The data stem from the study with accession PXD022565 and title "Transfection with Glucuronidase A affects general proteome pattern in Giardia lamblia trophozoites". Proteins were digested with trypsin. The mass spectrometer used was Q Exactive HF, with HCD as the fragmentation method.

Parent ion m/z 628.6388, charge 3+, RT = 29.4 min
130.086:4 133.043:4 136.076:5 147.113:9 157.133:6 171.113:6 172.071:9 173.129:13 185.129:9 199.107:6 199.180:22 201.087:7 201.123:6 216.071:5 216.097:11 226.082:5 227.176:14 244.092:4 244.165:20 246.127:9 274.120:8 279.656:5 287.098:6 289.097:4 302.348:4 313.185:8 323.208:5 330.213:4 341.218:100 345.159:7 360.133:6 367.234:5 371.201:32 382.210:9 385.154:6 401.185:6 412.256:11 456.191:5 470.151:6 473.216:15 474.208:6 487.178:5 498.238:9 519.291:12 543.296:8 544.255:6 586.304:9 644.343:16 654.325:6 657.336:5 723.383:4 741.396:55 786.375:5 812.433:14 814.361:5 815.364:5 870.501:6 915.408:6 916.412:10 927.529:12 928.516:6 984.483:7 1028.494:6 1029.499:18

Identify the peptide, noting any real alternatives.
IAQC[Carbamidomethyl]IAENGDAPTMAPPK, probability 99%

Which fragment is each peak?
y1-NH3 130.086 | imm(C(cam)) 133.043 | y1 147.113 | a2 157.133 | y3^2 171.113 | int(NG) 172.071 | b2 185.129 | int(PT) 199.107 | int(AE) 201.087 | int(EN-CO) 216.097 | int(EN-H2O) 226.082 | int(EN) 244.092 | y2 244.165 | int(C[Carbamidomethyl]I-CO) 246.127 | int(C[Carbamidomethyl]I) 274.120 | int(NGD) 287.098 | int(QC[Carbamidomethyl]) 289.097 | b3 313.185 | y3-H2O 323.208 | y3 341.218 | int(C[Carbamidomethyl]IA) 345.159 | int(AQC[Carbamidomethyl]) 360.133 | y7^2 371.201 | int(APTM) 401.185 | y4 412.256 | b4-NH3 456.191 | b4 473.216 | int(PTMAP) 498.238 | y5 543.296 | b5 586.304 | y6 644.343 | b6 657.336 | y7-H2O 723.383 | y7 741.396 | b7 786.375 | y8 812.433 | y10 984.483

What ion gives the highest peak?
The peak at m/z 341.218 is assigned to y3, which represents the last 3 residues (PPK), charge 1+.

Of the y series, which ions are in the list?
y1, y2, y3, y4, y5, y6, y7, y8 and y10.